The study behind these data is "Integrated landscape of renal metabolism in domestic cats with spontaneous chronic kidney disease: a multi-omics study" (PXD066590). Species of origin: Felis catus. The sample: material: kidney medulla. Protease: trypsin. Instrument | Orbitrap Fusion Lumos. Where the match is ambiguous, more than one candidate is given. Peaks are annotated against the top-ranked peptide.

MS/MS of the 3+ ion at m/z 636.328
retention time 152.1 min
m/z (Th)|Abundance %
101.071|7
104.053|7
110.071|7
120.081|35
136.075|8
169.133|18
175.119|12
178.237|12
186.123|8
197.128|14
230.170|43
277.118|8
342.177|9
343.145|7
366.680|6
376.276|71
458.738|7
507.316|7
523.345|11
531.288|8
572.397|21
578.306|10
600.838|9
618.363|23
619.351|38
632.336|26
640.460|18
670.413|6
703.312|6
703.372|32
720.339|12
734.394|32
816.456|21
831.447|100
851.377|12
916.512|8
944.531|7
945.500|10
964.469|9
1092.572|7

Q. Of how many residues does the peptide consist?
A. Number of residues: 16.

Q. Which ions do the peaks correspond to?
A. 175.119 [y1] | 531.288 [y4] | 632.336 [y5] | 703.372 [y6] | 816.456 [y7] | 945.500 [y8] | 1092.572 [y9] | 342.177 [b3] | 186.123 [a2] | 101.071 [imm. Q] | 120.081 [imm. F]

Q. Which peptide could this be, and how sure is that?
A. NVQIC(cam)SIFEIATELNR (confident, 99%)

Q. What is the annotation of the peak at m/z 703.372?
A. You are looking at y6 at m/z 703.372, which corresponds to the last 6 residues (ATELNR), charge 1+.

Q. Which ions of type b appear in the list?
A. b3.

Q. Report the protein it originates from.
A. Dihydrolipoamide acetyltransferase component of pyruvate dehydrogenase complex (DBT, A0ABI7YYP4), residues 368 to 383.

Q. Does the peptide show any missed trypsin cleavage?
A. It has none.